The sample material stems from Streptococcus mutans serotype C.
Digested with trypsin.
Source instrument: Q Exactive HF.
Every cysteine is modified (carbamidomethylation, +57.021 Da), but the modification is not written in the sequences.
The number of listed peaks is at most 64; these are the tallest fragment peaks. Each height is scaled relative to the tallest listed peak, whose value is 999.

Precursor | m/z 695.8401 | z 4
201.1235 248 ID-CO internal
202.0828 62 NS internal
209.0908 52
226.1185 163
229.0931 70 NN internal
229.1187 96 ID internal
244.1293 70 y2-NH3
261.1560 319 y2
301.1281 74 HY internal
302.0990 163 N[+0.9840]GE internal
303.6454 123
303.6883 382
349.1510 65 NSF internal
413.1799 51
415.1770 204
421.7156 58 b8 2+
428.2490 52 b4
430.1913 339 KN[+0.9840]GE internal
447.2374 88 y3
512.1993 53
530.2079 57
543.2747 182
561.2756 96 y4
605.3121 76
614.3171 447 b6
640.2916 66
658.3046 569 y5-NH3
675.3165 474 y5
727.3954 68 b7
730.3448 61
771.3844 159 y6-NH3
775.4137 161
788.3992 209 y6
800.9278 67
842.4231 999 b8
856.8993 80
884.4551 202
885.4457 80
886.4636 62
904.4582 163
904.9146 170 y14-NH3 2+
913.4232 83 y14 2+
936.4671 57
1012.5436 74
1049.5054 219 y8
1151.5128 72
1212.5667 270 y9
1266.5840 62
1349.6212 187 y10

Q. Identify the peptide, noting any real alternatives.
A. ALKN[+0.9840]GEIDINSFQHYNFLNNWNK
Assignment confidence: high

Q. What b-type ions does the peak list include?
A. b4, b6, b7 and b8.

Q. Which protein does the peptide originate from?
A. Lipoprotein (IGS65_008920, A0AAX1K2N1), residues 75 to 97 (shared; other genes: 1).

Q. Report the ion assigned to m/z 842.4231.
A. m/z 842.4231 is b8: the first 8 residues (ALKNGEID), charge 1+.